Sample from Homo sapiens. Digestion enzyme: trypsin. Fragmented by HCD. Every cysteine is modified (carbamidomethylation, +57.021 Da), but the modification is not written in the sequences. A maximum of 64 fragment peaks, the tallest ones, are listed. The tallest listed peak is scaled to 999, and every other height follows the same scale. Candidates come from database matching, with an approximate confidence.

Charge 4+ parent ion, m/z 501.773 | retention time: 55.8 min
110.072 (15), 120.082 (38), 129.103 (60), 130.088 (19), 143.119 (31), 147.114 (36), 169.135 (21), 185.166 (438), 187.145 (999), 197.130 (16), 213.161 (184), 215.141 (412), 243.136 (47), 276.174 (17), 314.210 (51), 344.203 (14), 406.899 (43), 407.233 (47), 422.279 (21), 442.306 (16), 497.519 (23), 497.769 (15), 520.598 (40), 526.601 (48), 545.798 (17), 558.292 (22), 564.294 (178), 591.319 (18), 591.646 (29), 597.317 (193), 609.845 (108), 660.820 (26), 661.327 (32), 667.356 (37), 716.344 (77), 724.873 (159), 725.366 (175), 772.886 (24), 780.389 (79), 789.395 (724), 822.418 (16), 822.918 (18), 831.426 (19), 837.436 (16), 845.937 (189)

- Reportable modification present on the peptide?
  None.

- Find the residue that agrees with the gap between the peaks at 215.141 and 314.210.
  The residue matching the gap of 99.069 is valine (V), residue mass 99.068.

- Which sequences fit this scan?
  TLVIEDDVRFEHQFKK
Confidence in the match: high
Next best: n/a

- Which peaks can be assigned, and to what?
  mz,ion
110.072,imm(H)
120.082,imm(F)
129.103,y1-18
130.088,y1-17
147.114,y1
185.166,int(LV-28)
187.145,a2
197.130,b2-18
213.161,int(LV)
215.141,b2
243.136,int(IE)
276.174,int(FK)
314.210,b3
344.203,y5(2+)
406.899,y9(3+)
407.233,y9(3+)+i
422.279,y3
497.519,p-17(4+)
497.769,p-17(4+)+i
526.601,y12(3+)
564.294,y13(3+)
597.317,y14(3+)
609.845,y9(2+)
667.356,y10(2+)
724.873,y11(2+)
780.389,y12-18(2+)
789.395,y12(2+)
845.937,y13(2+)

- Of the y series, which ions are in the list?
  y1, y3, y5, y9, y10, y11, y12, y13 and y14.

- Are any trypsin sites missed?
  It contains 2, located after R9 and K15.